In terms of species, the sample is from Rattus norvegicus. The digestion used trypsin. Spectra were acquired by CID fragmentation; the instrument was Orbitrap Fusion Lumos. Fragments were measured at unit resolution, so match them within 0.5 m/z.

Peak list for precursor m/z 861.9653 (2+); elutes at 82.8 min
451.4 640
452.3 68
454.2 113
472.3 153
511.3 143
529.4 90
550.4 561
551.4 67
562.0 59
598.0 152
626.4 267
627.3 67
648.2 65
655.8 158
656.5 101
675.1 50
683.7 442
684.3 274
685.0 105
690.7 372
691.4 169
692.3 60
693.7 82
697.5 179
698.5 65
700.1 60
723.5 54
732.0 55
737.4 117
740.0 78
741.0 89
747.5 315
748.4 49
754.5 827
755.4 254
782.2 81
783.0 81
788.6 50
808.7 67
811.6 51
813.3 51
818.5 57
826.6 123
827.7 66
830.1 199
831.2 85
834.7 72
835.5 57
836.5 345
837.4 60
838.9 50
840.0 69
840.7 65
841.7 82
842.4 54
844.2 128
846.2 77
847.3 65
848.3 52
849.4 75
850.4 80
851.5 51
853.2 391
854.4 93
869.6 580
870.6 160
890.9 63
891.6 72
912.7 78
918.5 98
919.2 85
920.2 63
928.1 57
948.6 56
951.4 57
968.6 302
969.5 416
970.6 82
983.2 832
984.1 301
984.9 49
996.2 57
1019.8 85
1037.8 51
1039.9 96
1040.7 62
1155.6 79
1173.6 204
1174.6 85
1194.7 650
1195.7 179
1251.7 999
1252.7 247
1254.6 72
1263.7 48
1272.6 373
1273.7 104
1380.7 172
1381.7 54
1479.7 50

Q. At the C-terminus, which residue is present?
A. K, lysine.

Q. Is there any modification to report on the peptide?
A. Yes, record a TMTpro tag on K14.

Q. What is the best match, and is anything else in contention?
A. TGALEGPEVDGFVK[TMTpro]
Estimated confidence: 0.99

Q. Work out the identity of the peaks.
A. 451.4 -> y1; 550.4 -> y2; 697.5 -> y3; 754.5 -> y4; 869.6 -> y5; 968.6 -> y6; 1194.7 -> y8; 598.0 -> y8²⁺; 1251.7 -> y9; 1380.7 -> y10; 747.5 -> y11²⁺; 783.0 -> y12²⁺; 472.3 -> b5; 529.4 -> b6; 755.4 -> b8; 854.4 -> b9; 969.5 -> b10; 1173.6 -> b12; 1272.6 -> b13; 454.2 -> b5-H2O; 511.3 -> b6-H2O; 737.4 -> b8-H2O; 836.5 -> b9-H2O; 951.4 -> b10-H2O; 1155.6 -> b12-H2O; 1254.6 -> b13-H2O; 626.4 -> b7 or y9²⁺; 853.2 -> prec-H2O²⁺; 452.3 -> y1 isotope; 551.4 -> y2 isotope; 698.5 -> y3 isotope; 837.4 -> b9-H2O isotope; 870.6 -> y5 isotope; 970.6 -> b10 isotope; 1174.6 -> b12 isotope; 1195.7 -> y8 isotope; 1252.7 -> y9 isotope; 1273.7 -> b13 isotope; 1381.7 -> y10 isotope

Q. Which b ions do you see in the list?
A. b5, b6, b8, b9, b10, b12 and b13.

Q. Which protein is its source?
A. Secretagogin (Scgn, Q6R556), residues 214 to 227.

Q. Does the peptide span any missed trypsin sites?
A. No.